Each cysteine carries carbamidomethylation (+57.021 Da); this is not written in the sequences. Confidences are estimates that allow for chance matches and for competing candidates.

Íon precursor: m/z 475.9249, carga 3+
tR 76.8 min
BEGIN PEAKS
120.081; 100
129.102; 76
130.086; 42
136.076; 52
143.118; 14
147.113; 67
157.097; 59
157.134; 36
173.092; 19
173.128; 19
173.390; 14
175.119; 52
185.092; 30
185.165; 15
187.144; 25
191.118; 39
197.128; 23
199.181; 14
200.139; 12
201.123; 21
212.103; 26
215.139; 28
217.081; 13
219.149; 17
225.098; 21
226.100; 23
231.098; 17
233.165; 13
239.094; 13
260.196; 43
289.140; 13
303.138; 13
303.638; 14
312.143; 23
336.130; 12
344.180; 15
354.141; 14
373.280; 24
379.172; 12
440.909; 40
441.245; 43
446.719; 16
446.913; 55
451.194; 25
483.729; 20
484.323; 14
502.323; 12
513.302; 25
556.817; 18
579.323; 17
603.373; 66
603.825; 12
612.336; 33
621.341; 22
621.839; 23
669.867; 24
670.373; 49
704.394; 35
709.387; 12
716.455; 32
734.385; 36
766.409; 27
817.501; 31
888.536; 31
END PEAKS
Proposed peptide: SPESHATITELLK
How sure: 0.99
Modifications: none; Precursor mass error: +1.2 ppm; Explained intensity: 45%; Measured neutral mass: 1424.753 Da; Stretches of unproven order: none
Matched peaks: 129.102 [y1-H2O]; 130.086 [y1-NH3]; 147.113 [y1]; 157.097 [a2]; 185.092 [b2]; 187.144 [y3++]; 260.196 [y2]; 336.130 [internal-ESH-H2O]; 344.180 [internal-ITE]; 354.141 [internal-ESH]; 373.280 [y3]; 446.913 [y12+++]; 451.194 [internal-PESH]; 502.323 [y4]; 513.302 [y9++]; 556.817 [y10++]; 603.373 [y5]; 612.336 [y11-H2O++]; 621.341 [y11++]; 621.839 [y11++ iso1]; 669.867 [y12++]; 716.455 [y6]; 817.501 [y7]; 888.536 [y8]

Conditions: Conditions of this sample: organism: human gut microbiota; material: fecal microbes (stool). The sample was digested using trypsin. The mass spectrometer used was Orbitrap Fusion, with HCD as the fragmentation method.